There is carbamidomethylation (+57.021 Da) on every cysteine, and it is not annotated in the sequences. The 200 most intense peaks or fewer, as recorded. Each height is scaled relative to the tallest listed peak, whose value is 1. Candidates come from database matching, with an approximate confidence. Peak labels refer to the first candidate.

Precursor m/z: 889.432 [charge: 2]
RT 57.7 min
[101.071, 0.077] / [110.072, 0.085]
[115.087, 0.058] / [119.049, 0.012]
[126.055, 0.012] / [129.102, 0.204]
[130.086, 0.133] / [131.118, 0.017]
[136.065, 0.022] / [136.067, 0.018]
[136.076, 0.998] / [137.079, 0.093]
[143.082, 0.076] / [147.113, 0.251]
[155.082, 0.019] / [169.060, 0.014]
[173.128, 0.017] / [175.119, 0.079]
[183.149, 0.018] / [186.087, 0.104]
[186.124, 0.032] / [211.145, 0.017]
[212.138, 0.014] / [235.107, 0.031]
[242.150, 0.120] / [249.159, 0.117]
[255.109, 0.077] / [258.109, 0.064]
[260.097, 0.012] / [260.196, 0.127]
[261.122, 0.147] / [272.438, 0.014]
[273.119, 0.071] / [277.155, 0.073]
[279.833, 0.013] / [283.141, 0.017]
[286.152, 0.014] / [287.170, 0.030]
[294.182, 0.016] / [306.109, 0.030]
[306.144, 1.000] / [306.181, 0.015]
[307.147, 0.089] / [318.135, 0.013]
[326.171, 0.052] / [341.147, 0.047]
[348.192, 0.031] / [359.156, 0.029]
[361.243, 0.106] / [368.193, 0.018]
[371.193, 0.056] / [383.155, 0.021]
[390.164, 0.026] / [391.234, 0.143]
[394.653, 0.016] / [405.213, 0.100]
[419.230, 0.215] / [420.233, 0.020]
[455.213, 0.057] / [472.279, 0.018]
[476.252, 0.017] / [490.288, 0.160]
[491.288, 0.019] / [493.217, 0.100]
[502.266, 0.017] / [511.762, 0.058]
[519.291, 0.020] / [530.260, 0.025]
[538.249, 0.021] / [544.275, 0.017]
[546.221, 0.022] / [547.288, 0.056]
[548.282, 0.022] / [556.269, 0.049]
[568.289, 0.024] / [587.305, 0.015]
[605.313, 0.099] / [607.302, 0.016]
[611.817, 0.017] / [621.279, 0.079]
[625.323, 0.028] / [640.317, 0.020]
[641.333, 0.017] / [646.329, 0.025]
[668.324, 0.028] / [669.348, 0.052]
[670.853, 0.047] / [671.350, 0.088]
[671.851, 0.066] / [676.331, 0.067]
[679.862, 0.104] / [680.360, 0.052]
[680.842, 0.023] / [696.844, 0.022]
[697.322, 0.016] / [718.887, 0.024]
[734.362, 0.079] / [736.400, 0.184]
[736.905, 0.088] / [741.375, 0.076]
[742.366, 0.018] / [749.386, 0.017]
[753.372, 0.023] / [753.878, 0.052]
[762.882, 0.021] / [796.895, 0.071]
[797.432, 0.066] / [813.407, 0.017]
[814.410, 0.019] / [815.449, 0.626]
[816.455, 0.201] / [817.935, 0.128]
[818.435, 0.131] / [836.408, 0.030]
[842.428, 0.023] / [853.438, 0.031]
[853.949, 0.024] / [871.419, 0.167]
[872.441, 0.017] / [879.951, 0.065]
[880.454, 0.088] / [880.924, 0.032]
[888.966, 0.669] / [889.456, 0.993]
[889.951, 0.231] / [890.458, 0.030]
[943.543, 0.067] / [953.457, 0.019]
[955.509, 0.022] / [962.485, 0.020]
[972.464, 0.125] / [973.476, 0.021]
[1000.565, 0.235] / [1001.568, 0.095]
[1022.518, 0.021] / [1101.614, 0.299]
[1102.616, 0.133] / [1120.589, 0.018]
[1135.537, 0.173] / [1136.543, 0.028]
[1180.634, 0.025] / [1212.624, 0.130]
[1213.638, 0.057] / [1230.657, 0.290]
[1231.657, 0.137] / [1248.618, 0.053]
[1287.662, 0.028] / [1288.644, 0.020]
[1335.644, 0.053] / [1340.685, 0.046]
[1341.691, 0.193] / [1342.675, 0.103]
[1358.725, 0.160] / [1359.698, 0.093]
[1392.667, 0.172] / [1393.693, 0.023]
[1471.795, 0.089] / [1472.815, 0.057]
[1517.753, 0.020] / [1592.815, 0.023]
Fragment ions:
m/z 175.119: y1 +R
m/z 493.217: y4 +GCT
m/z 621.279: y5 +Q
m/z 734.362: y6 +L
m/z 871.419: y7 +H
m/z 972.464: y8 +T
m/z 1135.537: y9 +Y
m/z 1248.618: y10 +L
m/z 1335.644: y11 +S
m/z 668.324: y11++
m/z 1392.667: y12 +G
m/z 696.844: y12++
m/z 753.372: y13++ +L
m/z 1592.815: y14 +S
m/z 796.895: y14++
m/z 186.087: b2 +GQ
m/z 273.119: b3 +S
m/z 530.260: b6 +LGS
m/z 1342.675: b13
m/z 169.060: b2-NH3
m/z 255.109: b3-H2O
m/z 368.193: b4-H2O
m/z 625.323: b7-H2O
m/z 880.924: precursor-NH3++
m/z 101.071: Q immonium
m/z 110.072: H immonium
m/z 136.076: Y immonium
m/z 137.079: Y immonium M+1
m/z 973.476: y8 M+1
m/z 1136.543: y9 M+1
Leading candidate: GQSLGSLYTHLQGCTR
Probability correct: 99%
Elemental formula: C74H120N24O25S
Share of listed intensity explained: 21%
From protein: Envoplakin (EVPL, Q92817)
Location: 222-237
Protein's organism: Homo sapiens

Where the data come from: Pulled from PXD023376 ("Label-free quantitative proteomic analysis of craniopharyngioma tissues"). The sample was prepared from Homo sapiens. The digesting enzyme was trypsin. Instrument: Q Exactive Plus, HCD.